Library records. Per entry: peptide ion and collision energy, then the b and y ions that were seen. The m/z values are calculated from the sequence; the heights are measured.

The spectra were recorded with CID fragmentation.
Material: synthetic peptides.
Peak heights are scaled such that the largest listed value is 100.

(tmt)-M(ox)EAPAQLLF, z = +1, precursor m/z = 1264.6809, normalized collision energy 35
377.21 ... 2 "b1"; 506.25 ... 13 "b2"; 577.29 ... 35 "b3"
674.34 ... 2 "b4"; 688.40 ... 11 "y6"; 745.38 ... 10 "b5"
759.44 ... 6 "y7"; 873.43 ... 35 "b6"; 888.48 ... 2 "y8"
986.52 ... 66 "b7"; 1099.60 ... 100 "b8"

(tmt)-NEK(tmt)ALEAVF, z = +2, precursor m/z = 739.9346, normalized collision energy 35
451.28 ... 4 "b4++"; 473.26 ... 3 "b2"; 507.82 ... 12 "b5++"
572.34 ... 33 "b6++"; 607.86 ... 67 "b7++"; 657.40 ... 100 "b8++"
1006.61 ... 2 "y7"; 1014.63 ... 2 "b5"; 1143.68 ... 1 "b6"
1214.71 ... 1 "b7"

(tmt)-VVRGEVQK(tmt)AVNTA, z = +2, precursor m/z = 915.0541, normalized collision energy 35
329.24 ... 5 "b1"; 428.31 ... 3 "b2"; 584.41 ... 8 "b3"
641.43 ... 4 "b4"; 677.93 ... 41 "b8++"; 701.40 ... 3 "y11++"
713.45 ... 72 "b9++"; 750.94 ... 4 "y12++"; 762.98 ... 68 "b10++"
770.47 ... 20 "b5"; 820.01 ... 100 "b11++"; 832.51 ... 8 "y6"
869.54 ... 11 "b6"; 870.53 ... 41 "b12++"; 960.57 ... 5 "y7"
997.60 ... 9 "b7"; 1059.64 ... 13 "y8"; 1188.68 ... 1 "y9"
1245.70 ... 11 "y10"; 1354.86 ... 2 "b8"; 1401.80 ... 1 "y11"
1425.89 ... 2 "b9"; 1500.87 ... 3 "y12"; 1524.96 ... 2 "b10"

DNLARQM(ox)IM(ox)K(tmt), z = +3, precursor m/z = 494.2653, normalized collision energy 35
230.08 ... 20 "b2"; 262.16 ... 3 "y2++"; 318.70 ... 5 "y3++"
343.16 ... 10 "b3"; 376.28 ... 14 "y1"; 392.22 ... 4 "y4++"
414.20 ... 8 "b4"; 423.20 ... 6 "b7++"; 456.25 ... 12 "y5++"
479.74 ... 19 "b8++"; 523.31 ... 20 "y2"; 534.30 ... 35 "y6++"
553.26 ... 6 "b9++"; 570.30 ... 100 "b5"; 626.36 ... 39 "y8++"
636.40 ... 5 "y3"; 698.36 ... 2 "b6"; 845.39 ... 2 "b7"